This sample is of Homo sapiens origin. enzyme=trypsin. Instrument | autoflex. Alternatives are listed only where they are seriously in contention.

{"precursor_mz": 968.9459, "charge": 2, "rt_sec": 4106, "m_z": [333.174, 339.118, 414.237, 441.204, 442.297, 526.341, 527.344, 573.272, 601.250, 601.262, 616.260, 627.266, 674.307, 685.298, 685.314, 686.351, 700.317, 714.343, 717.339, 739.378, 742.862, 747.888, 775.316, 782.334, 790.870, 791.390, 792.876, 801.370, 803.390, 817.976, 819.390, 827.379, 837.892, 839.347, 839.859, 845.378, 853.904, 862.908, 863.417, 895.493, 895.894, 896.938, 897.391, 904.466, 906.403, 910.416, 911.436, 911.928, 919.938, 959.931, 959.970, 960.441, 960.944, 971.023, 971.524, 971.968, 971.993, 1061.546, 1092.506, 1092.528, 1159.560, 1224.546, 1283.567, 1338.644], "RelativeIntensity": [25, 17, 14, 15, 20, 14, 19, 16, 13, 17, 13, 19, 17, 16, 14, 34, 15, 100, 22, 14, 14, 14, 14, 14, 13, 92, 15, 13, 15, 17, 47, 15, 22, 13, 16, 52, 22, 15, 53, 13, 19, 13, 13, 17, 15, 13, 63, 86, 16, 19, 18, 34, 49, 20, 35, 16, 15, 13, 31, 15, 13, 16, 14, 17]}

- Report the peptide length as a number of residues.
  Peptide length = 17 residues.

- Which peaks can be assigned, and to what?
  791.390: y6, 906.403: y7 +D, 1092.506: y9 +SV, 790.870: y13²⁺, 819.390: y14²⁺ +G, 862.908: y15²⁺ +S, 911.436: y16²⁺ +P, 601.262: b6, 714.343: b7 +L, 845.378: b8 +M, 1283.567: b12, 839.347: b15²⁺ +C[Carbamidomethyl]FS, 895.894: b16²⁺ +I, 853.904: y15-H2O²⁺, 827.379: b8-H2O, 686.351: a7, 959.931: prec-H2O²⁺, 960.441: prec-NH3²⁺, 960.944: prec-NH3²⁺+i

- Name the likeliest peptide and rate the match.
  DPSGPFLMSVDHC[Carbamidomethyl]FSIK
Conf.: high, 99%

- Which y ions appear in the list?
  y6, y7, y9, y13, y14, y15 and y16.

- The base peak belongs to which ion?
  m/z 714.343 is labelled b7, which refers to the first 7 residues (DPSGPFL), charge 1+.

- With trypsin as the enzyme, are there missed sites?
  Zero missed sites.